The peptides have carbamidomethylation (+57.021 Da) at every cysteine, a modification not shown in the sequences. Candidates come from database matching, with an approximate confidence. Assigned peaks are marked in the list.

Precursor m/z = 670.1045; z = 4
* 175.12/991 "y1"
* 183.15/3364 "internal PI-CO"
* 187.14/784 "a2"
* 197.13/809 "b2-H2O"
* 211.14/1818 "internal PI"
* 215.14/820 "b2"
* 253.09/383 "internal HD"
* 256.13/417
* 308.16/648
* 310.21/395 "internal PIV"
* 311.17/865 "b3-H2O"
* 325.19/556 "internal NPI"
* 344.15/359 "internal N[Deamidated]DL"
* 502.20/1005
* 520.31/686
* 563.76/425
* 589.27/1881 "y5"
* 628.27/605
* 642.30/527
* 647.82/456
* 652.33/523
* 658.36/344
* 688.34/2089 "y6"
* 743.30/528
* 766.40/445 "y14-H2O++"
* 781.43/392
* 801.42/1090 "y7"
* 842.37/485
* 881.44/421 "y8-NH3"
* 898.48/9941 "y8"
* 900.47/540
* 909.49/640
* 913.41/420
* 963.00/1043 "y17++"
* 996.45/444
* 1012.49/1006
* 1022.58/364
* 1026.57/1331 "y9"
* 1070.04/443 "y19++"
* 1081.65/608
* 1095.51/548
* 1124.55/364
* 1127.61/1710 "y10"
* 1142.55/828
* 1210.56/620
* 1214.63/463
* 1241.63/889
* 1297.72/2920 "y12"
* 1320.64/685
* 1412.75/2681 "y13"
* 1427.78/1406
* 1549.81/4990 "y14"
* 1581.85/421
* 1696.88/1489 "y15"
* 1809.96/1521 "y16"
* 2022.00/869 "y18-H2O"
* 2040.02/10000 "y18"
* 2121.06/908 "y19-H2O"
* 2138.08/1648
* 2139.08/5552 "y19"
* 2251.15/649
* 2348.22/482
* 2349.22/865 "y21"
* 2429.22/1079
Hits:
* ITNPIVN[Deamidated]DLFHDGLTKPLVNNADR 95%
Calculated mass: 2676.3871 Da | Bond coverage: 17 of 23 | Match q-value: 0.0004 | Source protein: Amine oxidase domain-containing protein (g.27989, A0A1B6H337)

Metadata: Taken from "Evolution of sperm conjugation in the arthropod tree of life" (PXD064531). Conditions of this sample: organism: Cuerna striata; material: spermatostyles (pooled from several males); extract: SDS-PAGE gel slice, in-gel tryptic digest; fraction: gel slice 3. Digestion enzyme: trypsin. Run on Orbitrap Fusion Lumos.